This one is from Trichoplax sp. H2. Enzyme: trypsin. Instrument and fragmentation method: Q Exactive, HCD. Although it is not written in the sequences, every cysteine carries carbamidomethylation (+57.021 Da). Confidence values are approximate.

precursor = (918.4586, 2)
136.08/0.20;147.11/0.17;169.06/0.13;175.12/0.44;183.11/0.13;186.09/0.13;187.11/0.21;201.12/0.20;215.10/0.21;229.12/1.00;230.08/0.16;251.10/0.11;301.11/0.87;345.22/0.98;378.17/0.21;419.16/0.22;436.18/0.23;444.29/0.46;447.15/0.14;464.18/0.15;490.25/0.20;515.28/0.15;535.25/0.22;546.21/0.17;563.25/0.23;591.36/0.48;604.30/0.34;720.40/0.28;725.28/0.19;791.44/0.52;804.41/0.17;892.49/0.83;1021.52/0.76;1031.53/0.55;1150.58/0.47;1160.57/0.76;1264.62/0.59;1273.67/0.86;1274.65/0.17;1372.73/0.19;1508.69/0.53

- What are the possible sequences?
  ANDYVIEINSINVEDK (very strong, 99%)

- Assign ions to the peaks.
  136.08 [immonium Y]; 147.11 [y1]; 169.06 [b2-NH3]; 186.09 [b2]; 301.11 [b3]; 378.17 [internal DYV]; 436.18 [a4]; 447.15 [b4-NH3]; 464.18 [b4]; 490.25 [y4]; 535.25 [a5]; 546.21 [b5-NH3]; 563.25 [b5]; 604.30 [y5]; 804.41 [y7]; 1031.53 [y9]; 1160.57 [y10]; 1273.67 [y11]; 1372.73 [y12]
Likely also present: IDVDENEETAEFVGIR [z=2] - 175.12 [y1]; 229.12 [b2]; 345.22 [y3]; 444.29 [y4]; 591.36 [y5]; 720.40 [y6]; 791.44 [y7]; 892.49 [y8]; 1150.58 [y10]; 1264.62 [y11]; 1508.69 [y13]